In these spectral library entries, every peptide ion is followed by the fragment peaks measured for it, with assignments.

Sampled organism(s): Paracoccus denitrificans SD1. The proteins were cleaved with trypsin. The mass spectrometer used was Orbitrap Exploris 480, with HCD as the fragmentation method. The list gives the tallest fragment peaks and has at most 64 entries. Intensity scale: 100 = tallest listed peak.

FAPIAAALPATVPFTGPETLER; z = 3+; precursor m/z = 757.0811
[
<159.08, 3> <TG internal>
<159.09, 7>
<169.10, 5> <AP internal>
<175.12, 6> <y1>
<183.15, 8> <PI-CO internal>
<191.12, 6> <a2>
<211.14, 4> <PI internal>
<217.13, 14> <PF-CO internal>
<219.11, 7> <b2>
<230.13, 7>
<243.13, 4> <LE internal>
<245.13, 11> <PF internal>
<252.13, 21> <PAT-H2O internal>
<258.12, 19>
<270.15, 7> <PAT internal>
<272.16, 6> <ATV internal>
<282.18, 7> <API internal>
<317.70, 4>
<341.22, 4>
<346.18, 5> <PFT internal>
<351.20, 5>
<353.22, 7> <APIA internal>
<372.70, 3> <y6++>
<394.74, 5>
<401.20, 10> <y7++>
<424.26, 12> <PIAAA internal>
<495.29, 4>
<500.28, 7>
<518.29, 3> <y4>
<537.34, 21> <PIAAAL internal>
<548.28, 3>
<564.79, 12> <y10-H2O++>
<571.32, 5> <b6>
<573.79, 20> <y10++>
<608.38, 3>
<613.36, 3>
<614.36, 3>
<642.36, 13> <b7>
<684.41, 6>
<727.45, 3> <a8>
<744.39, 15> <y6>
<755.45, 19> <b8>
<786.39, 7>
<788.47, 8>
<801.41, 23> <y7>
<826.38, 6>
<859.37, 3>
<899.47, 7>
<900.48, 10>
<902.46, 29> <y8>
<918.44, 3>
<949.94, 9>
<950.44, 11>
<1012.56, 5>
<1013.57, 13>
<1049.52, 12> <y9>
<1111.62, 4>
<1112.64, 8>
<1113.63, 4>
<1128.56, 4> <y10-H2O>
<1129.55, 4> <y10-NH3>
<1146.58, 100> <y10>
<1155.53, 5>
<1241.68, 5>
]
P(correct): 0.99

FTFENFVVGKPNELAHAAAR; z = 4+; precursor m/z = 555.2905
[
<159.09, 9>
<161.07, 8>
<175.12, 10> <y1>
<176.11, 74>
<186.09, 10>
<186.12, 29> <GK internal>
<188.07, 15>
<197.13, 20>
<203.12, 7>
<221.13, 100> <a2>
<231.11, 18> <b2-H2O>
<233.10, 32>
<234.12, 15> <NF-CO internal>
<244.09, 12> <EN internal>
<244.17, 22>
<249.12, 55> <b2>
<261.09, 15>
<262.12, 11> <NF internal>
<263.15, 14> <y5++>
<277.12, 26> <FE internal>
<284.17, 17>
<318.11, 9>
<343.21, 11>
<361.19, 18> <NFV internal>
<388.23, 20> <y4>
<391.16, 24> <FEN internal>
<470.25, 14>
<490.23, 7> <ENFV internal>
<518.29, 8>
<525.28, 90>
<538.23, 10> <FENF internal>
<546.27, 12>
<548.97, 12>
<565.31, 10> <y16+++>
<577.30, 13>
<589.33, 11> <y11++>
<595.30, 8>
<596.32, 25> <y6>
<602.32, 8>
<607.80, 12>
<608.32, 12> <y17+++>
<617.84, 46> <y12++>
<654.37, 12>
<657.68, 10>
<667.37, 64> <y13++>
<701.83, 14>
<708.35, 7>
<708.84, 9>
<709.42, 10>
<711.39, 12>
<716.91, 37> <y14++>
<757.34, 9>
<766.35, 7>
<769.41, 22>
<770.40, 23>
<790.44, 18> <y15++>
<838.45, 9> <y8>
<847.46, 19> <y16++>
<882.48, 8>
<883.49, 10>
<911.97, 11> <y17++>
<1049.55, 87> <y10>
<1214.59, 14>
<1234.68, 9> <y12>
]
P(correct): 0.99